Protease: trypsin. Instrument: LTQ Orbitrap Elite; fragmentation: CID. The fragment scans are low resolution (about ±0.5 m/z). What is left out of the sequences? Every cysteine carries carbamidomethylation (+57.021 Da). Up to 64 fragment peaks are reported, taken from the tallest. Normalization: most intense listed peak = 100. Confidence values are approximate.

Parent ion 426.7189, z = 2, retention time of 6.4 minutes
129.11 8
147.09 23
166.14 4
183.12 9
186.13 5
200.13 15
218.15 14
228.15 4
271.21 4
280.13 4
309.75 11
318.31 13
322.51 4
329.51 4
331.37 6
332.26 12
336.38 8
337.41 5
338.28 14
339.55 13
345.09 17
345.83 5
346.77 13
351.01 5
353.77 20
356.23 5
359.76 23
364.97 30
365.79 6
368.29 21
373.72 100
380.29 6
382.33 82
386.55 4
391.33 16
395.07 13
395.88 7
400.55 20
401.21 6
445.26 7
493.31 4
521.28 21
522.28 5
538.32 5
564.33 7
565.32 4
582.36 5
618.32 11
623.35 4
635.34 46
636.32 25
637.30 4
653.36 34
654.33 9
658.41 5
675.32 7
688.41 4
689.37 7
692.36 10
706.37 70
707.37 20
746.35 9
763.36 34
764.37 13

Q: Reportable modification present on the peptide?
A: Modifications to report: none.

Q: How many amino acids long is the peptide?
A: 9 amino acid residues.

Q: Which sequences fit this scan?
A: AQAHINAGA
Conf.: 99%

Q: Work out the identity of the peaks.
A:
147.09	y2 +GA
218.15	y3 +A
332.26	y4 +N
445.26	y5 +I
582.36	y6 +H
653.36	y7 +A
200.13	b2 +AQ
271.21	b3 +A
521.28	b5 +HI
635.34	b6 +N
706.37	b7 +A
353.77	b7++
763.36	b8 +G
382.33	b8++
129.11	y2-H2O
564.33	y6-H2O
183.12	b2-NH3
618.32	b6-NH3
688.41	b7-H2O
689.37	b7-NH3
746.35	b8-NH3
493.31	a5
522.28	b5 isotope
654.33	y7 isotope
707.37	b7 isotope